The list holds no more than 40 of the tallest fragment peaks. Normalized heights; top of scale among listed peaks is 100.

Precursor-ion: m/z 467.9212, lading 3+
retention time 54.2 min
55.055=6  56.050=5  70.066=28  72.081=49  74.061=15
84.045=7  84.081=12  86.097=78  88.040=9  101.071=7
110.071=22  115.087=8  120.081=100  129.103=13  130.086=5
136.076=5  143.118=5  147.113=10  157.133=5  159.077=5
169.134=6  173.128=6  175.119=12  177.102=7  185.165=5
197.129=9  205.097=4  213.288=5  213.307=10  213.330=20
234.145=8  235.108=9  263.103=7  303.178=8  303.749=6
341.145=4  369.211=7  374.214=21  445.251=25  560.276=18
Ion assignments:
| m/z | ion |
|---|---|
| 175.119 | y1 +R |
| 303.178 | y2 +Q |
| 374.214 | y3 +A |
| 445.251 | y4 +A |
| 560.276 | y5 +D |
| 197.129 | b2 +VP |
| 169.134 | a2 |
| 177.102 | GF-CO internal |
| 205.097 | GF internal |
| 235.108 | FD-CO internal |
| 263.103 | FD internal |
| 369.211 | PVTA internal |
| 70.066 | imm(P) |
| 72.081 | imm(V) |
| 74.061 | imm(T) |
| 84.045 | imm(Q-NH3) |
| 86.097 | imm(L/I) |
| 88.040 | imm(D) |
| 101.071 | imm(Q) |
| 120.081 | imm(F) |
Likeliest peptide: VPVTALGGFDAAQR 0.90
Monoisotopic mass: 1400.7412 Da | Bonds covered: 6 of 13 | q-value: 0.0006 | Measured neutral mass: 1400.742 Da | Order not shown by the fragments: V1-P2, V3-F9

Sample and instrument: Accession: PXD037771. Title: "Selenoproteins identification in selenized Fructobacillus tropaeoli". The origin of the sample is Fructobacillus tropaeoli. Cell-free extract separated by SEC (Superdex 200) with ICP-MS detection of Se; main peak collected, reduced (DTT), alkylated (iodoacetamide), trypsin digested on filter; nanoLC C18 90 min gradient, Q Exactive HF MS/MS. The sample: strain: CRL 2034; material: cell-free extract; medium: MRSf; time: 24 h growth; extract: size-exclusion chromatography selenium peak fraction, trypsin digest. Digestion: trypsin. Instrument used: Q Exactive HF. Fragmentation used: HCD.